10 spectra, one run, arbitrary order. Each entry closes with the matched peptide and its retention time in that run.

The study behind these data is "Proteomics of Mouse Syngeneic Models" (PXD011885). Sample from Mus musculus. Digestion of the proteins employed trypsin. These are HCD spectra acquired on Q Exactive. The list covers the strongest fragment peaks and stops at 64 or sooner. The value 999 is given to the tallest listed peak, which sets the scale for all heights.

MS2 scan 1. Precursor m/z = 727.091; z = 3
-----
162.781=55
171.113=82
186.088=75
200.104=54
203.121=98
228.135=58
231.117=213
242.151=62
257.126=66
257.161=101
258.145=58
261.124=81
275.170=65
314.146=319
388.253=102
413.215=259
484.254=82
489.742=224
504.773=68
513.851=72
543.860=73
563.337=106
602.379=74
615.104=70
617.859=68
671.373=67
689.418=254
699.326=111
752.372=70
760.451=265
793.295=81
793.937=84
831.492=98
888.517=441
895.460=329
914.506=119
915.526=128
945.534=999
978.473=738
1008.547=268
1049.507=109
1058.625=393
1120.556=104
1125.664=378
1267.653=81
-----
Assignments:
y2	275.170
y3	388.253
y5	602.379
y6	689.418
y7	760.451
y8	831.492
y9	888.517
y10	945.534
y11	1058.625
b2	186.088
b3	314.146
b4	413.215
b5	484.254
b9	895.460
b10	1008.547
y2-H2O	257.161
y2-NH3	258.145
internal AQ	200.104
internal QV	228.135
internal GGAA	257.126
Sequences that fit:
  NAQVAQSPVLLLGGAASTLLQK | 99%
Likely also present: AVAAELPYVFAAPESFEELK (3+), giving b2 171.113, b3 242.151, y8 978.473, y9 1049.507, y10 1120.556
tR = 128.3 min

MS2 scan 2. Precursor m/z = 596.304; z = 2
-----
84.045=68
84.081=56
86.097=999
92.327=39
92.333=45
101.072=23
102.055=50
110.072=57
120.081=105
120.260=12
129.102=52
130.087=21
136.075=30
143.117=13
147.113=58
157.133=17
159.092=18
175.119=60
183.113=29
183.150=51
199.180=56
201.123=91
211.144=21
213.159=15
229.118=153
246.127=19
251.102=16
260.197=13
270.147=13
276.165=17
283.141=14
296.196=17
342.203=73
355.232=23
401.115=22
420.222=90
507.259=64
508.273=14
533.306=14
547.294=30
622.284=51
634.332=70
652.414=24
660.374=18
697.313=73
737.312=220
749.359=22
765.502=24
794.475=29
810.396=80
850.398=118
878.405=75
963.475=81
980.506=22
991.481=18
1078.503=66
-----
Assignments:
y1	147.113
y2	260.197
y3	420.222
y4	507.259
y5	622.284
y6	737.312
y7	850.398
y8	963.475
y9	1078.503
b2	229.118
b3	342.203
y1-H2O	129.102
y1-NH3	130.087
a2	201.123
imm. K-NH3	84.081
imm. L/I	86.097
Sequences that fit:
  IDLLDDSC(+57.02)IK | 99%
tR = 85.4 min

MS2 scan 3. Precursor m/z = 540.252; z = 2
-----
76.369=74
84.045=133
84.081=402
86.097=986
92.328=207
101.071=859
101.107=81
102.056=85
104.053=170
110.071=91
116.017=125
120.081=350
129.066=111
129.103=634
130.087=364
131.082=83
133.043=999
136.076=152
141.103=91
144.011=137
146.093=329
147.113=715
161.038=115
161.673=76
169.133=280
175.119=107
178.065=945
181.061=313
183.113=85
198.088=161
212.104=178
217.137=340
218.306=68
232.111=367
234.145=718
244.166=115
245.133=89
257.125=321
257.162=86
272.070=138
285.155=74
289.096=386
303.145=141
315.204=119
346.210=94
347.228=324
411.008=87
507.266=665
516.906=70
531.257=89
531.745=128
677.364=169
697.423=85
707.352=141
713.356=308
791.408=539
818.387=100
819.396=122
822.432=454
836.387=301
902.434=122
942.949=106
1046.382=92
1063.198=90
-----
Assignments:
y1	147.113
y2	234.145
y3	347.228
y6	677.364
y7	791.408
b2	289.096
y1-H2O	129.103
y1-NH3	130.087
y8-NH3	902.434
b2-NH3	272.070
a1	133.043
internal NGL	285.155
imm. Q-NH3	84.045
imm. K-NH3	84.081
imm. L/I	86.097
imm. Q	101.071
imm. K	101.107
Sequences that fit:
  C(+57.02)QNGLC(+57.02)LSK | 99%
tR = 42.2 min

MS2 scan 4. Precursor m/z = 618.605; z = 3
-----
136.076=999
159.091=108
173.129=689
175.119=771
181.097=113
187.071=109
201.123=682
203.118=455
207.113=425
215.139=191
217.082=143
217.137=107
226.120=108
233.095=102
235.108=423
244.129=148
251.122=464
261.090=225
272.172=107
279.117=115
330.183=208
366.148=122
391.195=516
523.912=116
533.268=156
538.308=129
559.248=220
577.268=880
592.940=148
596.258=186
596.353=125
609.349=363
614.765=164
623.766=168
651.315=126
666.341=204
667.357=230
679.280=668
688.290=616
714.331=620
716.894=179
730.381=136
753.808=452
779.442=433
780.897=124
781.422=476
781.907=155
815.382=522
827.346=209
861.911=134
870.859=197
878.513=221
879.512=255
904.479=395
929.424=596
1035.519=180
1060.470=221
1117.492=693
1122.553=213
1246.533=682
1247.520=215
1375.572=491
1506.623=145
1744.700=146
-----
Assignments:
y1	175.119
y3	391.195
y4	577.268
y5	714.331
y6	815.382
y7	929.424
y8	1060.470
y9	1117.492
y9++	559.248
y10	1246.533
y10++	623.766
y11	1375.572
y11++	688.290
y12	1506.623
y12++	753.808
y13++	827.346
y14++	870.859
b2	201.123
y10-H2O++	614.765
y11-H2O++	679.280
b3-H2O	330.183
a2	173.129
internal EG	187.071
internal SF-CO	207.113
internal TD	217.082
internal ME-CO	233.095
internal SF	235.108
internal FM-CO	251.122
internal ME	261.090
internal FM	279.117
internal SFM	366.148
imm. W	159.091
Sequences that fit:
  ISFMEEGMNTHWTDR | 99%
tR = 89.1 min

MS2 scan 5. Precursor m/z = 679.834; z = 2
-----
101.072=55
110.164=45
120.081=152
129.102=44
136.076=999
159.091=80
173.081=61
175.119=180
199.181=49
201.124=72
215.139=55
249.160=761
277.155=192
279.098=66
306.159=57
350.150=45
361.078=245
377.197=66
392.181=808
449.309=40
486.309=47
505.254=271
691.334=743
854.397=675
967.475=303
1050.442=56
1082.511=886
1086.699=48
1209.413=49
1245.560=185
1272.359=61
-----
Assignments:
y1	175.119
y2	306.159
y3	377.197
y4	505.254
y5	691.334
y7	967.475
y8	1082.511
y9	1245.560
b2	277.155
b3	392.181
a2	249.160
internal YD	279.098
internal YW	350.150
imm. Q	101.072
imm. Y	136.076
imm. W	159.091
Sequences that fit:
  LYDLYWQAMR | 99%
tR = 102.4 min

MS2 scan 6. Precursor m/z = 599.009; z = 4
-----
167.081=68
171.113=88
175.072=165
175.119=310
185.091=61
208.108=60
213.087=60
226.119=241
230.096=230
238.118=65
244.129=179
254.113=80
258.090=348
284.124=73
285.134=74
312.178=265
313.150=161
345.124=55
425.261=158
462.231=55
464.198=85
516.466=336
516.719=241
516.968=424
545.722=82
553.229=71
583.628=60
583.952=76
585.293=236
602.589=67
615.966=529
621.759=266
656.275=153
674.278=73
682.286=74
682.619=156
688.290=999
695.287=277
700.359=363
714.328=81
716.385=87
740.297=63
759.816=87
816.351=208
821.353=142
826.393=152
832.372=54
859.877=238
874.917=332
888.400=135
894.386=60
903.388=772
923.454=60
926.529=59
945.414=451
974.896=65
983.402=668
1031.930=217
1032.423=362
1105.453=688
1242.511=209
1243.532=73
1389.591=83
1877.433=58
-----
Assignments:
y1	175.119
y2	312.178
y3	425.261
y4	585.293
y5	714.328
y7	888.400
y8	945.414
y9	1105.453
y9++	553.229
y10	1242.511
y10++	621.759
y11	1389.591
y11++	695.287
y12++	759.816
y13++	816.351
y14++	859.877
y15++	903.388
y15+++	602.589
y16++	983.402
y17++	1031.930
y17+++	688.290
b3	244.129
b20+++	740.297
y15-H2O++	894.386
y16-NH3++	974.896
b3-H2O	226.119
b4-H2O	313.150
b19-H2O++	1032.423
internal SP-H2O	167.081
internal SS	175.072
internal SP	185.091
internal PC(+57.02)-CO	230.096
internal PC(+57.02)	258.090
internal FH	285.134
internal SPC(+57.02)	345.124
internal PC(+57.02)SSLE	674.278
Sequences that fit:
  GVSSPC(+57.02)SSLEFHC(+57.02)GSSEC(+57.02)IHR | 99%
tR = 62.1 min

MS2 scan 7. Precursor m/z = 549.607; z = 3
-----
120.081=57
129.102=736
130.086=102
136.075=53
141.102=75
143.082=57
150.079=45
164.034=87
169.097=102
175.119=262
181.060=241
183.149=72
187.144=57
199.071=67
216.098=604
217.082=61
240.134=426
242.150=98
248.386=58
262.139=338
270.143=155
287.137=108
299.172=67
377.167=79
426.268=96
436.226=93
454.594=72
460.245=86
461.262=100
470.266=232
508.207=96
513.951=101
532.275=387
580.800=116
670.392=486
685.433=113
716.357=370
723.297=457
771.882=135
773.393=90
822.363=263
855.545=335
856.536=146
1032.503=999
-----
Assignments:
y2	262.139
y3	377.167
y4	508.207
y6	723.297
y7	822.363
y9	1032.503
y10++	580.800
y13++	716.357
b2	216.098
b3	287.137
y1-H2O	129.102
y1-NH3	130.086
y14-NH3++	771.882
b2-NH3	199.071
internal AA	143.082
Sequences that fit:
  SQAAEKPLVSQMDDK | 99%
tR = 47.4 min

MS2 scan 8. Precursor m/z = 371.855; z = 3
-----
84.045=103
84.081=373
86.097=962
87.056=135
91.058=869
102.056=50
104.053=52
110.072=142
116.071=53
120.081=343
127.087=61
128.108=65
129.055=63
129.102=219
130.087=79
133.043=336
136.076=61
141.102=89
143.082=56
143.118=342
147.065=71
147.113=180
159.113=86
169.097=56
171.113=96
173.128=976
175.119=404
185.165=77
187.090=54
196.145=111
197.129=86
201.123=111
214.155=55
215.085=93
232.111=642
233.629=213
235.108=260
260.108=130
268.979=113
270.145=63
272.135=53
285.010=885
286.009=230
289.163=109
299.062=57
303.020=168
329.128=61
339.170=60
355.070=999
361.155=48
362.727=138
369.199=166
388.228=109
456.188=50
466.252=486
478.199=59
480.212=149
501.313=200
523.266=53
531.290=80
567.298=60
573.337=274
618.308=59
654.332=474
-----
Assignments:
y1	175.119
y3	369.199
y4	466.252
y4++	233.629
y5	567.298
y6	654.332
b2	201.123
b3	361.155
a2	173.128
imm. L/I	86.097
imm. H	110.072
imm. C(cam)	133.043
Sequences that fit:
  SLC(+57.02)VSTPGHR | 99%
tR = 37.6 min

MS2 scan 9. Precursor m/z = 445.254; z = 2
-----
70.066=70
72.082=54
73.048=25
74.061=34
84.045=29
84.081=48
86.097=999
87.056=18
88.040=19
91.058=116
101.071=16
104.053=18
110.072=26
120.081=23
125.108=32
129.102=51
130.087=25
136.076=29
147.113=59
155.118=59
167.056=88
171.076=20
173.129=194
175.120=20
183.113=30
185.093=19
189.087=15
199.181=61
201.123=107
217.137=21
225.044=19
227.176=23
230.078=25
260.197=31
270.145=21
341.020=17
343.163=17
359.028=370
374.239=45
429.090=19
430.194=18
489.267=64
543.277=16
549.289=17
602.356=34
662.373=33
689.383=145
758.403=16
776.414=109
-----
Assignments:
y1	147.113
y2	260.197
y3	374.239
y4	489.267
y5	602.356
y6	689.383
y7	776.414
b2	201.123
y1-H2O	129.102
y1-NH3	130.087
y7-H2O	758.403
b2-H2O	183.113
b3-H2O	270.145
a2	173.129
internal DN	230.078
internal LDN	343.163
internal SLDN	430.194
imm. K-NH3	84.081
imm. L/I	86.097
imm. N	87.056
imm. D	88.040
Sequences that fit:
  LSSLDNLK | 99%
tR = 54.0 min

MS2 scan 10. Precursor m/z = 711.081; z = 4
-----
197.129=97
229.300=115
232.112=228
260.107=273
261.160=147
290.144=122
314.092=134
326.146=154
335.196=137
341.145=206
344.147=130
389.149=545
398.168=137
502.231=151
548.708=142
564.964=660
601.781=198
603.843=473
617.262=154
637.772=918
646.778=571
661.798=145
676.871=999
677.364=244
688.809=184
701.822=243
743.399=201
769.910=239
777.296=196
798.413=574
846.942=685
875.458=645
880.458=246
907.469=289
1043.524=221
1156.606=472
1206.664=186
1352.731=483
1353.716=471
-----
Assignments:
y3	335.196
y7	743.399
y8	880.458
y9	1043.524
y10	1156.606
y12	1352.731
y12++	676.871
y14++	769.910
y15++	798.413
y16++	846.942
y16+++	564.964
y17++	875.458
b2	260.107
b3	389.149
b4	502.231
b5	617.262
b6	777.296
a2	232.112
internal PV	197.129
internal EGPG	341.145
Sequences that fit:
  C(+57.02)VELDC(+57.02)WEGPGGEPVIYHGHTLTSK | 99%
tR = 88.1 min